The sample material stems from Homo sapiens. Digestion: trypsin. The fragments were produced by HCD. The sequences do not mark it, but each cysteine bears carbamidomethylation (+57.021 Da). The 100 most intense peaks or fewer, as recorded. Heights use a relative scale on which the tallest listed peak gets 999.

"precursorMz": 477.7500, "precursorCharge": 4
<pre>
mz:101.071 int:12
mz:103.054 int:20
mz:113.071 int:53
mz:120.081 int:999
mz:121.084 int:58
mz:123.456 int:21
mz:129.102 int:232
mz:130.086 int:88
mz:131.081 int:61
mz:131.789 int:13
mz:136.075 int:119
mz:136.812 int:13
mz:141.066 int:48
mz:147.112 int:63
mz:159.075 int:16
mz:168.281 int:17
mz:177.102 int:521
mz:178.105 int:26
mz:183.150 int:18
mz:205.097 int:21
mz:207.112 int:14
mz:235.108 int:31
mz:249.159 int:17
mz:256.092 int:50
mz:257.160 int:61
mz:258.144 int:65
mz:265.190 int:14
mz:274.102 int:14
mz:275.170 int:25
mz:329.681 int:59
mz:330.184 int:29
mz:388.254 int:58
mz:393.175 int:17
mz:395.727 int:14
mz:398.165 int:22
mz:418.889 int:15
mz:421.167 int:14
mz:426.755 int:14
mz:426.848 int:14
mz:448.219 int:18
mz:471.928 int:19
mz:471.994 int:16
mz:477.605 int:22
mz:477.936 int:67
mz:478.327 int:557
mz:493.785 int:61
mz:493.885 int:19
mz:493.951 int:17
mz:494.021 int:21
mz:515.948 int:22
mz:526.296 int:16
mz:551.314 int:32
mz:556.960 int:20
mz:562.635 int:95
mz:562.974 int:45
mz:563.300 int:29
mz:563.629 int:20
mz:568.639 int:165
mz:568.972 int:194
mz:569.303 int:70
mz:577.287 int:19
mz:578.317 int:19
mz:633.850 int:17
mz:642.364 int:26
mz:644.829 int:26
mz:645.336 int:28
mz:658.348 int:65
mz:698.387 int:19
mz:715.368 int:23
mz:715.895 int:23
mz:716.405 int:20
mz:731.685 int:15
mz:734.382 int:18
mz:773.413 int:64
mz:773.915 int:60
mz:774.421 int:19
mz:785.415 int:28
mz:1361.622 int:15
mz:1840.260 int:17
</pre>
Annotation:
  101.071 immonium Q
  120.081 immonium F
  121.084 immonium F 13C
  129.102 y1-H2O
  130.086 y1-NH3
  131.081 internal-GT-CO
  136.075 immonium Y
  141.066 internal-GT-H2O
  147.112 y1
  159.075 internal-GT
  177.102 a2
  178.105 a2 13C
  205.097 b2
  207.112 internal-SF-CO
  235.108 internal-SF
  256.092 internal-GTD-H2O
  257.160 y2-H2O
  258.144 y2-NH3
  274.102 internal-GTD
  275.170 y2
  388.254 y3
  421.167 internal-FGTD
  515.948 y12+++
  551.314 y4
  568.639 y14+++
  568.972 y14+++ 13C
  569.303 y14+++ 13C2
  578.317 y9++
  633.850 y10-NH3++
  642.364 y10++
  698.387 y5
  715.895 y11++
  773.413 y12++
  773.915 y12++ 13C
  774.421 y12++ 13C2
  785.415 y6
ID: GFGTDFKKLESFYIQK (fairly high)
PTMs: none; Chemical formula: C91H134N20O25; Theoretical neutral mass: 1906.9829 Da; Precursor mass error: -6.3 ppm; Matched intensity: 67%; Bonds covered: 11 of 15; Organism: Homo sapiens; Order not shown by the fragments: G1-F2, G3-T4, K8-E10